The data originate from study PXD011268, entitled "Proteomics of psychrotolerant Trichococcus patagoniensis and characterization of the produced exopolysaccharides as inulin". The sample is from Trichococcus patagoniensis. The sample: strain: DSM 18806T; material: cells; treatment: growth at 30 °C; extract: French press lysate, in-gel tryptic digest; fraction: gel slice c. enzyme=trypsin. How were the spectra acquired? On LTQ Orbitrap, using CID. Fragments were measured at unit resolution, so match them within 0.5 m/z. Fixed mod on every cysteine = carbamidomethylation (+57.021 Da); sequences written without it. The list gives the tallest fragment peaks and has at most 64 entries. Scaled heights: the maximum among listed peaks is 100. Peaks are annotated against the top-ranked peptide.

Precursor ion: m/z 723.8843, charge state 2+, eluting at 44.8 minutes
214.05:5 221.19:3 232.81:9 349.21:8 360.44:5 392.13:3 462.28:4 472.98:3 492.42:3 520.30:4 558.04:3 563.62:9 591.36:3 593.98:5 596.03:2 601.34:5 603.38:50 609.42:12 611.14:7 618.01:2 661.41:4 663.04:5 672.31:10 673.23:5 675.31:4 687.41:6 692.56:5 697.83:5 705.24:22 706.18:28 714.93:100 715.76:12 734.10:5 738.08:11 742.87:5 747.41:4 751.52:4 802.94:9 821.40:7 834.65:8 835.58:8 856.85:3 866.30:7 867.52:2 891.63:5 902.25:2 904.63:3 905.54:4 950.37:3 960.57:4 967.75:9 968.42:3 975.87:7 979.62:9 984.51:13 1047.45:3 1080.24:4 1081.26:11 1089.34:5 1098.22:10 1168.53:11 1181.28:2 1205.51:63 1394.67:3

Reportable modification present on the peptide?
No, none to report.

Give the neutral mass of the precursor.
That works out to 1445.754 Da: (m/z − 1.00728) × 2.

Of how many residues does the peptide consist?
Peptide length = 12 residues.

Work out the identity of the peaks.
349.21	y3+ +SSR
462.28	y4+ +L
609.42	y5+ +F
738.08	y6+ +E
866.30	y7+ +Q
979.62	y8+ +L
1205.51	y10+ +PE
603.38	y10++
1098.22	b9+
591.36	y5-H2O+
821.40	b7-NH3+
968.42	b8-NH3+
1081.26	b9-NH3+
1168.53	b10-NH3+
214.05	a2+
714.93	prec-H2O++

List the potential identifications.
QLPELQEFLSSR (99%)

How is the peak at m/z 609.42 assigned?
The peak at m/z 609.42 is the ion y5+, which here means the last 5 residues (FLSSR), charge 1+.